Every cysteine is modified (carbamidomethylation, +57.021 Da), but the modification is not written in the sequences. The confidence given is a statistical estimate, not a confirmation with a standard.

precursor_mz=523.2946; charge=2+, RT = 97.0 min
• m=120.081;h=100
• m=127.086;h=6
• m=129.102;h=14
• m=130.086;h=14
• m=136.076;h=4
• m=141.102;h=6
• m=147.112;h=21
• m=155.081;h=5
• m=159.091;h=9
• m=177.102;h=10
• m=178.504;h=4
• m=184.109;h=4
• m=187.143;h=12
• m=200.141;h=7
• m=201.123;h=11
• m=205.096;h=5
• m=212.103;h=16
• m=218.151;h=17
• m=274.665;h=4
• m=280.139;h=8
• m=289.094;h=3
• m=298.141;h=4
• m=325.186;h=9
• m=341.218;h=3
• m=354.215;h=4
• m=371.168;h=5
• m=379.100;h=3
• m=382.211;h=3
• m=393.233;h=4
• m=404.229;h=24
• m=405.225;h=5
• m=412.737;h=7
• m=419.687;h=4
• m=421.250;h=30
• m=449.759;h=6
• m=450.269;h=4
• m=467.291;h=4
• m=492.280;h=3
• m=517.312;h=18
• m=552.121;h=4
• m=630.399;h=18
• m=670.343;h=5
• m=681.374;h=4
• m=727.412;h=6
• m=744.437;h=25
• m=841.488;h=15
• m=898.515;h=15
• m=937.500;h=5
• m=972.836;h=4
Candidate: FGPNLLWAK
Confidence: near certain
Modified residues: none; Chemical formula: C52H76N12O11; Calculated monoisotopic mass: 1044.5757 Da; Observed mass: 1044.575 Da; Residues whose order the peaks leave open: none
Peaks accounted for: 120.081 Imm-F; 127.086 internal GP-CO; 129.102 y1-H2O; 130.086 y1-NH3; 147.112 y1; 155.081 internal GP; 159.091 Imm-W; 177.102 a2; 184.109 internal PN-CO; 200.141 y2-H2O; 201.123 y2-NH3; 205.096 b2; 212.103 internal PN; 218.151 y2; 325.186 internal PNL; 341.218 internal NLL; 404.229 y3; 412.737 y7-NH3²⁺; 421.250 y7²⁺; 449.759 y8²⁺; 517.312 y4; 630.399 y5; 727.412 y6-NH3; 744.437 y6; 841.488 y7; 898.515 y8

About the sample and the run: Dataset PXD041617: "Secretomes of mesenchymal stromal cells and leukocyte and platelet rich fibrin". The origin of the sample is Homo sapiens. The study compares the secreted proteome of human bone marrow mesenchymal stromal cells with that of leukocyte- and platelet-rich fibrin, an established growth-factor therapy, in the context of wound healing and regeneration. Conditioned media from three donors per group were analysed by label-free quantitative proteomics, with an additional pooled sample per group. Recorded for this sample: material: L-PRF conditioned medium; extract: conditioned medium, 3 kDa ultrafiltration. The digesting enzyme was trypsin. Spectra were acquired by HCD fragmentation; the instrument was LTQ Orbitrap Elite.